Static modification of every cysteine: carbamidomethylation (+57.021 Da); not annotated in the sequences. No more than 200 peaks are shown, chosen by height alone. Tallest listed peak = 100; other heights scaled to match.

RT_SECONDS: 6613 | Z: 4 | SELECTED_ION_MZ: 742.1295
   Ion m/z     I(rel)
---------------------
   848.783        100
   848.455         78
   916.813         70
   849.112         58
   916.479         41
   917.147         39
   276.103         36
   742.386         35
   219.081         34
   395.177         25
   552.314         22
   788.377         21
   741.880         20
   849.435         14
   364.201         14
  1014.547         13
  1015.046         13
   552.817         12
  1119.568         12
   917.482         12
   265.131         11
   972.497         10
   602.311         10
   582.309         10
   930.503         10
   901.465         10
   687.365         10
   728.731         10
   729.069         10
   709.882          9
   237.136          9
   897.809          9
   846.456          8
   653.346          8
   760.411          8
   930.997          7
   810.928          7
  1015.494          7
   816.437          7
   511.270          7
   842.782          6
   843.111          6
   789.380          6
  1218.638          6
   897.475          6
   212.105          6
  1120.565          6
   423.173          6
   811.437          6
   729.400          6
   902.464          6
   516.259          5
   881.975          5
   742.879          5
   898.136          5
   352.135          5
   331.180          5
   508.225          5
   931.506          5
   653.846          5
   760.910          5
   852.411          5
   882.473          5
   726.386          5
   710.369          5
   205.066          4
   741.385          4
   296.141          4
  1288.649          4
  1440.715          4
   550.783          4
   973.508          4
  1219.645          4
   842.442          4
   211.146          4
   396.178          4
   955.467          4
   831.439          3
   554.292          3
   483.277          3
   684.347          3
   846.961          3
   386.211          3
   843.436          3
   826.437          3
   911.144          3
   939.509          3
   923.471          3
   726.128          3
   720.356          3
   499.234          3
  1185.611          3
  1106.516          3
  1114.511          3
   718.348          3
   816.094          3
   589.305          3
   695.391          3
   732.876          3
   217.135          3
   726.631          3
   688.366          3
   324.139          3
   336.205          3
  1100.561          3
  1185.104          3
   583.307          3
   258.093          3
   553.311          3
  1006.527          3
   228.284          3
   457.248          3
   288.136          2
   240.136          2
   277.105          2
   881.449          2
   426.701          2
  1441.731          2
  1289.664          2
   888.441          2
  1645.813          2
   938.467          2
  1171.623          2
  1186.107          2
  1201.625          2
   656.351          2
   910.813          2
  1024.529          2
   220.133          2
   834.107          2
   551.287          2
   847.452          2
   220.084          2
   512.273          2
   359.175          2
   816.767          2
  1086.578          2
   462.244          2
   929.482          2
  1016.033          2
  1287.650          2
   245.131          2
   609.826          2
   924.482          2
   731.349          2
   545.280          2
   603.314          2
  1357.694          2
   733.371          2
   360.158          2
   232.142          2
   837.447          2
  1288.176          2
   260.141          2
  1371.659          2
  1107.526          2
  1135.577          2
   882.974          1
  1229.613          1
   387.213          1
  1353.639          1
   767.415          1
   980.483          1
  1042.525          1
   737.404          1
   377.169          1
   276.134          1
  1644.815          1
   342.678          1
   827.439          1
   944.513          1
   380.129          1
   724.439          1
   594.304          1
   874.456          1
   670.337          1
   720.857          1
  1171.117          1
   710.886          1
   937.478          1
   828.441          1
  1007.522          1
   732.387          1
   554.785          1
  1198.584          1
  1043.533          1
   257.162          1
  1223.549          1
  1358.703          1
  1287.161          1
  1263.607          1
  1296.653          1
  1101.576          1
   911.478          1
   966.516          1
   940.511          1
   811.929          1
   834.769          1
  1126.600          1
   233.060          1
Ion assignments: 687.365 -> y6 | 552.314 -> y9²⁺ | 1218.638 -> y10 | 609.826 -> y10²⁺ | 653.346 -> y11²⁺ | 709.882 -> y12²⁺ | 760.411 -> y13²⁺ | 810.928 -> y14²⁺ | 846.456 -> y15²⁺ | 881.975 -> y16²⁺ | 930.503 -> y17²⁺ | 1014.547 -> y19²⁺ | 728.731 -> y20³⁺ | 816.094 -> y22³⁺ | 848.455 -> y23³⁺ | 897.475 -> y24³⁺ | 916.479 -> y25³⁺ | 219.081 -> b2 | 276.103 -> b3 | 423.173 -> b4 | 1106.516 -> b10 | 257.162 -> y2-NH3 | 670.337 -> y6-NH3 | 826.437 -> y7-NH3 | 1201.625 -> y10-NH3 | 1288.649 -> y11-NH3 | 837.447 -> y15-H2O²⁺ | 212.105 -> b3-CH4SO | 258.093 -> b3-H2O | 359.175 -> b4-CH4SO | 1042.525 -> b10-CH4SO | 395.177 -> a4 | 726.128 -> precursor-CH4SO⁴⁺ | 205.066 -> int. M(ox)G | 217.135 -> int. FP-CO | 240.136 -> int. APA | 245.131 -> int. FP | 352.135 -> int. M(ox)GF | 360.158 -> int. PFD | 516.259 -> int. PFDR | 684.347 -> int. PFDRPA | 220.084 -> b2 iso1 | 277.105 -> b3 iso1 | 396.178 -> a4 iso1 | 552.817 -> y9²⁺ iso1 | 653.846 -> y11²⁺ iso1 | 688.366 -> y6 iso1 | 726.386 -> precursor-CH4SO⁴⁺ iso1 | 726.631 -> precursor-CH4SO⁴⁺ iso2 | 729.069 -> y20³⁺ iso1 | 729.400 -> y20³⁺ iso2 | 760.910 -> y13²⁺ iso1 | 827.439 -> y7-NH3 iso1 | 828.441 -> y7-NH3 iso2 | 846.961 -> y15²⁺ iso1 | 848.783 -> y23³⁺ iso1 | 849.112 -> y23³⁺ iso2 | 882.473 -> y16²⁺ iso1 | 882.974 -> y16²⁺ iso2 | 897.809 -> y24³⁺ iso1 | 898.136 -> y24³⁺ iso2 | 916.813 -> y25³⁺ iso1 | 917.147 -> y25³⁺ iso2 | 917.482 -> y25³⁺ iso3 | 930.997 -> y17²⁺ iso1 | 931.506 -> y17²⁺ iso2 | 1015.046 -> y19²⁺ iso1 | 1043.533 -> b10-CH4SO iso1 | 1107.526 -> b10 iso1 | 1219.645 -> y10 iso1
Candidate: AM(ox)GFPFDRPAPAATTLSDFLRPNMAVR (prob. 99%)
Modifications: oxidation on M2
Chemical formula: C132H205N37O37S2
Calculated mass: 2964.4739 Da
Error: +5.1 ppm
Neutral mass: 2964.489 Da
Order not fixed by the main ion series: A1-M2, F6-D7, P9-A10, F19-R21, P22-R27

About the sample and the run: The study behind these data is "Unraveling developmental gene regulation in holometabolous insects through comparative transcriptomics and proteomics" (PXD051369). The sample originates from Bombyx mori. Sample details: material: whole animal; time: egg, freshly laid (white); stage: egg. Protease for the digest: trypsin. The peptide ions were fragmented by HCD; the mass spectrometer was Orbitrap Exploris 480.